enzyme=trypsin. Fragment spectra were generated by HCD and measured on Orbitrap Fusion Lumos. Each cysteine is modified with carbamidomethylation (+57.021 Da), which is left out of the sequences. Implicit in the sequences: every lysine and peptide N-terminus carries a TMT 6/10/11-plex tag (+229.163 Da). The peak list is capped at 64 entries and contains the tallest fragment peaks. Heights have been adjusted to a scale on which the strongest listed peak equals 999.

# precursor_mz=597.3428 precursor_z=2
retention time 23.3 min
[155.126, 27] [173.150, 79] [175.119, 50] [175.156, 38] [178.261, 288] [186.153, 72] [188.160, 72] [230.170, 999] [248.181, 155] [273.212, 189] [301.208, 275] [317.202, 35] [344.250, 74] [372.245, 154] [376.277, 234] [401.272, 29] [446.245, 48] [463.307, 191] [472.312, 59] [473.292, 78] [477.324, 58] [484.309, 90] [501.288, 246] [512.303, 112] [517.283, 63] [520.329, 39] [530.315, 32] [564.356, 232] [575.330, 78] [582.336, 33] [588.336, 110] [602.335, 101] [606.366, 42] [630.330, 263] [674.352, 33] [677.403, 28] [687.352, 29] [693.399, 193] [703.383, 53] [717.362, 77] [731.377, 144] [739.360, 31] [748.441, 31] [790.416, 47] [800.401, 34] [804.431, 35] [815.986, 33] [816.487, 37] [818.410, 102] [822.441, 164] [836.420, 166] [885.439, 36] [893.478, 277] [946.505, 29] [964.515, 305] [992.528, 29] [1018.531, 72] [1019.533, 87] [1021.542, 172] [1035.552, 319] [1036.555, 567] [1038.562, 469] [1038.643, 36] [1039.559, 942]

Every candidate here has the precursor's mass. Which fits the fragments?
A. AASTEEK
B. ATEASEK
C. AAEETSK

Answer: C

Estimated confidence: 99%
Ion assignments:
m/z 230.170: cleaved tag
m/z 273.212: a1
m/z 301.208: b1
m/z 344.250: a2
m/z 372.245: b2
m/z 376.277: y1
m/z 463.307: y2
m/z 473.292: a3
m/z 501.288: b3
m/z 564.356: y3
m/z 588.336: parent-H2O++
m/z 602.335: a4
m/z 630.330: b4
m/z 693.399: y4
m/z 703.383: a5
m/z 731.377: b5
m/z 790.416: a6
m/z 800.401: b6-H2O
m/z 804.431: y5-H2O
m/z 818.410: b6
m/z 822.441: y5
m/z 893.478: y6